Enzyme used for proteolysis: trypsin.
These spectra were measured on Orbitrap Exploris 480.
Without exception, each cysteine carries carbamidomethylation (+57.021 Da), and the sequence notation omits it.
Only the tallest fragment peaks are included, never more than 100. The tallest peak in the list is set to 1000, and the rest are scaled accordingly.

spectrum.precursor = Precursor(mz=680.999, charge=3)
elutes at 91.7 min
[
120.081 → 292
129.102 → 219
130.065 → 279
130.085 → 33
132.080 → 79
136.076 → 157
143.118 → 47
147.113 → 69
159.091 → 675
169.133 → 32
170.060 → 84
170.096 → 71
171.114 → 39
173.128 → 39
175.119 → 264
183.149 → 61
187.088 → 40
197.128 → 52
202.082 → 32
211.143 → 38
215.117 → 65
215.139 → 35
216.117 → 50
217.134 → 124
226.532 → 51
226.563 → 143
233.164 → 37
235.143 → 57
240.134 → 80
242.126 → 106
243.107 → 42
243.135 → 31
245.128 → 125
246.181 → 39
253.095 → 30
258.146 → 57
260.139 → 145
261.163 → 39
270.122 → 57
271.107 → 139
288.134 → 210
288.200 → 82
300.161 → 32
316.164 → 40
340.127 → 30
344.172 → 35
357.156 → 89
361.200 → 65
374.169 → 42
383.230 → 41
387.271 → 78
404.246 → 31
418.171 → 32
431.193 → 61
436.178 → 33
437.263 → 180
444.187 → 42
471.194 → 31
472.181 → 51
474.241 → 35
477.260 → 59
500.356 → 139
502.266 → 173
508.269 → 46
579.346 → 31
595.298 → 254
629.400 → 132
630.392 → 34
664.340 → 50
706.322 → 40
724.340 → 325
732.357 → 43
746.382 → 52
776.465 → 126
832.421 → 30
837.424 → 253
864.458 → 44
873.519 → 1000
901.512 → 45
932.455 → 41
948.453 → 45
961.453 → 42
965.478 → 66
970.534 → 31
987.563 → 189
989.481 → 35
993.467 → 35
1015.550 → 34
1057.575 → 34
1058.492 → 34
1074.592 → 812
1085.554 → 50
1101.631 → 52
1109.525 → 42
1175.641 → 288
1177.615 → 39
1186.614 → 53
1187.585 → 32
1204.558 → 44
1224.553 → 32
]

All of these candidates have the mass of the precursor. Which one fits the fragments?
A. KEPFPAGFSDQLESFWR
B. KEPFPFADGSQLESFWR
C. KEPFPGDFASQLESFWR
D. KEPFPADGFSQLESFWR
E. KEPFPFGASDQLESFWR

B - KEPFPFADGSQLESFWR. The counts of b and y ions that match are 11 for A, 16 for B, 12 for C, 12 for D and 12 for E.

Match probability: 99%
Fragment annotation: W immonium at 159.09 | y5 at 724.34 | F immonium at 120.08 | y1 at 175.12 | y4 at 595.30 | y6 at 837.42 | b4 at 502.27 | b2-H2O at 240.13 | y7 at 965.48 | y2 at 361.20 | internal-PFAD at 431.19 | b2 at 258.15 | b6 at 746.38 | y3 at 508.27 | y7-NH3 at 948.45 | b11 at 1204.56 | y9 at 1109.53 | internal-EPF at 374.17 | b8 at 932.46 | y5-H2O at 706.32 | internal-PFA at 316.16 | y7-H2O²⁺ at 474.24 | b9 at 989.48 | y2-NH3 at 344.17 | b10-H2O at 1058.49 | y10 at 1224.55 | b5²⁺ at 300.16
Probable co-eluting peptide: WTSNPFELVIR (2+), giving b2 at 288.13 | y2 at 288.20 | y3 at 387.27 | y4 at 500.36 | y5 at 629.40 | y6 at 776.47 | y7 at 873.52 | y8 at 987.56 | y9 at 1074.59 | y10 at 1175.64